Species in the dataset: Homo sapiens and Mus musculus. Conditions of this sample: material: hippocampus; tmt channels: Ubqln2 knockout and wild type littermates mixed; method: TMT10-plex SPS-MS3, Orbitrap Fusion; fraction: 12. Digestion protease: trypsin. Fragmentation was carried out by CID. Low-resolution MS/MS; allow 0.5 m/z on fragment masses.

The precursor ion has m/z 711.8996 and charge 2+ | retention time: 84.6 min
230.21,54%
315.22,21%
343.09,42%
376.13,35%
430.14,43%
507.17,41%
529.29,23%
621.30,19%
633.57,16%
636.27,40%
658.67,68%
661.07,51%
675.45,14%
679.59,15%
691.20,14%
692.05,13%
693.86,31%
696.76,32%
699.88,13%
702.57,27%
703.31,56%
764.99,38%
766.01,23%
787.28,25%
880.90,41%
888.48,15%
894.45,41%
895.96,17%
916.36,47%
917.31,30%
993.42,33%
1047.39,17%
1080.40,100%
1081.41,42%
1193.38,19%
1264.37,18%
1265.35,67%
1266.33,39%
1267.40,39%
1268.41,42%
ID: [TMT6plex]-LSVEEEMK[TMT6plex] (confidence 0.99)
Formula: C56[13C]8H109N11[15N]2O20S
Monoisotopic mass: 1421.7842 Da
Precursor mass error: +0.3 ppm
Explained intensity: 47%
Backbone bonds with an ion: 6 of 7
Measured neutral mass: 1421.785 Da
Order not fixed by the main ion series: none
Ions assigned:
mz,ion
315.22,a1+
343.09,b1+
376.13,y1+
430.14,b2+
507.17,y2+
529.29,b3+
636.27,y3+
703.31,p-H2O++
787.28,b5+
894.45,y5+
916.36,b6+
917.31,b6+ isotope
993.42,y6+
1047.39,b7+
1080.40,y7+
1081.41,y7+ isotope